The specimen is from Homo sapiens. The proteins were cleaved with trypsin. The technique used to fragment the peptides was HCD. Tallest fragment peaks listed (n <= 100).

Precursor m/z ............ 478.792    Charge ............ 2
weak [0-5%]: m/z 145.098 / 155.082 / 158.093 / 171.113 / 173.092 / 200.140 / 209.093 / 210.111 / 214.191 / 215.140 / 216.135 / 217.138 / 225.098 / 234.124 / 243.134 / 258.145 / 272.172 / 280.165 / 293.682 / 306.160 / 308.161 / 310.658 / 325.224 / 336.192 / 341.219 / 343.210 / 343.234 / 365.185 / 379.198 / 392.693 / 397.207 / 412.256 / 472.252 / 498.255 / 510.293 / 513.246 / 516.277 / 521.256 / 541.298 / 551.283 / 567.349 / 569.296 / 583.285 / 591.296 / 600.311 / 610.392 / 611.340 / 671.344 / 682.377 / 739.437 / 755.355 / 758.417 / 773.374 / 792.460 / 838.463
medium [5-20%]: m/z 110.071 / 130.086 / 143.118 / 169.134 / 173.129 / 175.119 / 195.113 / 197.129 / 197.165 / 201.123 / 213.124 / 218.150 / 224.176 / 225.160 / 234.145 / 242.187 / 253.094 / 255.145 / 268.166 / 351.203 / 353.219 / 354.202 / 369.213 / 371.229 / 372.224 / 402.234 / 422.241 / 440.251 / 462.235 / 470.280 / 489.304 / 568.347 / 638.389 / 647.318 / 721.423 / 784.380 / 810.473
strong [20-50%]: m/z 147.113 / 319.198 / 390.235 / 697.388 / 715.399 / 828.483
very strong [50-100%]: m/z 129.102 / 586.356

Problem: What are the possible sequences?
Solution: KLEPVATAK - 99%

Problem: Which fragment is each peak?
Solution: 129.102 = y1-H2O, 130.086 = y1-NH3, 143.118 = int. VA-CO, 145.098 = int. AT-CO, 147.113 = y1, 155.082 = int. AT-H2O, 169.134 = int. PV-CO, 171.113 = int. VA, 173.092 = int. AT, 197.129 = int. PV, 200.140 = y2-H2O, 201.123 = y2-NH3, 214.191 = a2, 215.140 = int. LE-CO, 218.150 = y2, 224.176 = b2-H2O, 225.160 = b2-NH3, 242.187 = b2, 243.134 = int. LE, 268.166 = int. PVA, 293.682 = y6²⁺, 319.198 = y3, 343.234 = a3, 353.219 = b3-H2O, 354.202 = b3-NH3, 369.213 = int. PVAT, 371.229 = b3, 372.224 = y4-H2O, 390.235 = y4, 397.207 = int. EPVA, 440.251 = int. PVATA, 470.280 = p-NH3²⁺, 489.304 = y5, 567.349 = b5, 568.347 = y6-H2O, 586.356 = y6, 610.392 = a6, 638.389 = b6, 697.388 = y7-H2O, 715.399 = y7, 721.423 = b7-H2O, 739.437 = b7, 792.460 = b8-H2O, 810.473 = b8, 828.483 = y8

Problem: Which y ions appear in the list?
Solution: y1, y2, y3, y4, y5, y6, y7 and y8.

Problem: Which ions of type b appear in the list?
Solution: b2, b3, b5, b6, b7 and b8.

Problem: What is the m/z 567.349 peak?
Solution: The ion at m/z 567.349 is b5, corresponding to the first 5 residues (KLEPV), charge 1+.

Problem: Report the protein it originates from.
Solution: Tyrosine-protein kinase Fgr (FGR, P09769), residues 8 to 16.